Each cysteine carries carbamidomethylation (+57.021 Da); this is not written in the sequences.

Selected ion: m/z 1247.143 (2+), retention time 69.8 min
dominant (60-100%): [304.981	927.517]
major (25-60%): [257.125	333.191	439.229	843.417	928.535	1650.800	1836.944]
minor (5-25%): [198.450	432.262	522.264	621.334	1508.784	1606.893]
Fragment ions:
257.13	b3+
333.19	y2+
432.26	y3+
439.23	b5-H2O+
927.52	y8+
1508.78	y15+
1836.94	y18+
Best candidate: AGQTVTVWAAGAGATHSPPSTLVWK [highly likely]
Mods: none
Molecular formula: C113H173N31O33
Theoretical neutral mass: 2492.2812 Da
Species: Mus musculus
Neutral mass: 2492.271 Da

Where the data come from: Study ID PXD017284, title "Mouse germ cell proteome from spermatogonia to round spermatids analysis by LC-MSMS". The sample was prepared from Mus musculus. The sample: material: male germ cells; fraction: fraction 5. Protease for the digest: trypsin. Acquired on Q Exactive HF with HCD.